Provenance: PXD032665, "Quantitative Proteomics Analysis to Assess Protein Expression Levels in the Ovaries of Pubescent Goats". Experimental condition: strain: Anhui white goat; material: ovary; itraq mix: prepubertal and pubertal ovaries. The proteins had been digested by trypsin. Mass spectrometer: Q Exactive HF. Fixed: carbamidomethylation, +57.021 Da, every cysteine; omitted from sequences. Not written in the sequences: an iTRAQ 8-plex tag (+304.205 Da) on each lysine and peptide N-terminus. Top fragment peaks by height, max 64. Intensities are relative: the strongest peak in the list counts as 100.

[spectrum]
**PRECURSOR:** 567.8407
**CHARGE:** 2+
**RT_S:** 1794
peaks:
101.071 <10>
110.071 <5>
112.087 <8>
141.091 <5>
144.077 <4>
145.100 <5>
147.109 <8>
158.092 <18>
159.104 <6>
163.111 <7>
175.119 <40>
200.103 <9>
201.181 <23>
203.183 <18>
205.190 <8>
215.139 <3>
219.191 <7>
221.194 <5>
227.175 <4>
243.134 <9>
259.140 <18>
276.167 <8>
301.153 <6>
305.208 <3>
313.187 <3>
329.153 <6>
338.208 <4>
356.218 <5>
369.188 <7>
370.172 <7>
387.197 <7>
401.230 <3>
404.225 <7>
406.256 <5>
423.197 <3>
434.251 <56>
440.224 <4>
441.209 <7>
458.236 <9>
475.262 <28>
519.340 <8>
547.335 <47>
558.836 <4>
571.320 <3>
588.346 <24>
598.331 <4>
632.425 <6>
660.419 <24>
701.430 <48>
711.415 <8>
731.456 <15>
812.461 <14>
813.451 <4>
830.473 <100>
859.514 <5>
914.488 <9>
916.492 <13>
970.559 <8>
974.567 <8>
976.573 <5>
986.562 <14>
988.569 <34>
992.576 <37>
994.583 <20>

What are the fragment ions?
175.12 y1 +R; 276.17 y2 +T; 404.23 y3 +Q; 475.26 y4 +A; 588.35 y5 +I; 701.43 y6 +L; 434.25 b1 +E; 547.34 b2 +L; 660.42 b3 +I; 731.46 b4 +A; 859.51 b5 +Q; 158.09 y1-17; 259.14 y2-17; 387.20 y3-17; 458.24 y4-17; 571.32 y5-17; 406.26 a1; 519.34 a2; 632.43 a3; 558.84 precursor-18^2+; 200.10 int. AQ; 227.18 int. LI; 313.19 int. IAQ; 101.07 immonium Q; 112.09 immonium R-17

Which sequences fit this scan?
ELIAQTR (probable, 90%); alternatively EILAQTR (outside chance, 10%)
The I/L forms fit the peaks equally well.

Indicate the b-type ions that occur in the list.
b1, b2, b3, b4 and b5.